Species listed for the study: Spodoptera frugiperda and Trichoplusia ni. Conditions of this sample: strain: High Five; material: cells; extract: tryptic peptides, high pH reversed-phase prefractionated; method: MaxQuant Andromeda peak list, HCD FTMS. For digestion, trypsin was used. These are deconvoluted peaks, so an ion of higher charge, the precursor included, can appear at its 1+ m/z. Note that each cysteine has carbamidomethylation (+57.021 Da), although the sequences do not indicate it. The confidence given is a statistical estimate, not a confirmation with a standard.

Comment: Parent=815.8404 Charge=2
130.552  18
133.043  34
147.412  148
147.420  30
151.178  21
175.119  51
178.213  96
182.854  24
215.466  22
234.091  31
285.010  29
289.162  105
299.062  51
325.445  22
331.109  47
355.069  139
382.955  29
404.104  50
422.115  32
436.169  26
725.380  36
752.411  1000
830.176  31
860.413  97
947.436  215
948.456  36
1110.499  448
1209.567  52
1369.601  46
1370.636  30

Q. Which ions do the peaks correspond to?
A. 133.043 -> a1; 175.119 -> y1; 234.091 -> a2; 289.162 -> y2; 404.104 -> b3-H2O; 422.115 -> b3; 947.436 -> y8; 1110.499 -> y9; 1209.567 -> y10; 1369.601 -> y11

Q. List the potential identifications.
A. CTCVYSGWNVDNR
Estimated probability: 0.99

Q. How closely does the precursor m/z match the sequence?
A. With a calculated m/z of 815.8405, the error comes to -0.1 ppm.

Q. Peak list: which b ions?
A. b3.

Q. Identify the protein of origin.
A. E3 ubiquitin-protein ligase (SFRICE_022351, A0A2H1VSI0, Spodoptera frugiperda), residues 171 to 183; it is shared, with other genes numbering 2.

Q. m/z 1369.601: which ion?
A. The ion at m/z 1369.601 is y11, corresponding to the last 11 residues (CVYSGWNVDNR), charge 1+.